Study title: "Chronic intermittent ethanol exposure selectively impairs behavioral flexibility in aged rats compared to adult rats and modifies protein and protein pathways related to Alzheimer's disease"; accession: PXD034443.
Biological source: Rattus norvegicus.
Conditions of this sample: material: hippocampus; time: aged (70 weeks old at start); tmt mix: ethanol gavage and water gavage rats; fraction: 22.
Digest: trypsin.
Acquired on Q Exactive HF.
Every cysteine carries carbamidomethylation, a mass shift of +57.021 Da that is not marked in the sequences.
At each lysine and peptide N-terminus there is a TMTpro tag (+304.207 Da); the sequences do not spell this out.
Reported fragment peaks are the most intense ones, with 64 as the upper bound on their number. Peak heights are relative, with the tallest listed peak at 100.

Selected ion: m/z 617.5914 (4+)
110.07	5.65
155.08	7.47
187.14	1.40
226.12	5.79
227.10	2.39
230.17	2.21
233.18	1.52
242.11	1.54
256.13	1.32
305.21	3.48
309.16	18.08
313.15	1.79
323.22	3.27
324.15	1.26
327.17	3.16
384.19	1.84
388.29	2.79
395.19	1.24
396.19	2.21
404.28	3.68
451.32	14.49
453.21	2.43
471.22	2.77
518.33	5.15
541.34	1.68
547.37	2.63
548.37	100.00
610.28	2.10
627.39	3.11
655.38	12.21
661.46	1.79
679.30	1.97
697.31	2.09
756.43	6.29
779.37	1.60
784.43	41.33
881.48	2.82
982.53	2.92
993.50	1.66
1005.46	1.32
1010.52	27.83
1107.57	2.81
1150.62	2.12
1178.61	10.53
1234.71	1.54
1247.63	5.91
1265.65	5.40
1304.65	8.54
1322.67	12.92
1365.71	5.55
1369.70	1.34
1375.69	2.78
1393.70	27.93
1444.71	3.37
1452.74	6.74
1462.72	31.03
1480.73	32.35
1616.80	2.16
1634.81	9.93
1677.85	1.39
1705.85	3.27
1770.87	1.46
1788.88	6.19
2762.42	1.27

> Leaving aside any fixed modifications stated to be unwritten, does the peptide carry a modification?
No, none.

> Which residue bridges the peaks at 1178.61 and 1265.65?
The gap comes to 87.04. The residue that fits is serine (S), residue mass 87.03.

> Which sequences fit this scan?
VNHEPEPASGASPGATIPK
Probability correct: 99%

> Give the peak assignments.
m/z 548.37: y2
m/z 784.43: b4
m/z 1480.73: b12
m/z 1462.72: b12-H2O
m/z 1393.70: b11
m/z 1010.52: b6
m/z 451.32: y1
m/z 1322.67: b10
m/z 655.38: b3
m/z 1178.61: b8
m/z 1634.81: b14
m/z 1304.65: b10-H2O
m/z 155.08: int(PG)
m/z 1452.74: a12
m/z 756.43: a4
m/z 1788.88: b16-H2O
m/z 1247.63: b9-H2O
m/z 226.12: int(PGA)
m/z 110.07: immonium H
m/z 1365.71: a11
m/z 1265.65: b9
m/z 518.33: b2
m/z 404.28: b1
m/z 305.21: tag ion
m/z 1705.85: b15
m/z 327.17: int(PGAT)
m/z 627.39: a3
m/z 982.53: a6
m/z 881.48: b5
m/z 1107.57: b7
m/z 1375.69: b11-H2O
m/z 471.22: int(PASGAS)
m/z 227.10: int(EP)
m/z 1616.80: b14-H2O
m/z 1150.62: a8
m/z 384.19: int(PASGA)
m/z 661.46: y3
m/z 313.15: int(PASG)
m/z 993.50: b6-NH3
m/z 242.11: int(SPG)
m/z 1677.85: a15
m/z 256.13: int(PAS)
m/z 324.15: int(PEP)
m/z 395.19: int(PEPA)

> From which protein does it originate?
Myc box-dependent-interacting protein 1 (Bin1, O08839), residues 313 to 331.

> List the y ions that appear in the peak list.
y1, y2 and y3.

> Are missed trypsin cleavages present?
It has none.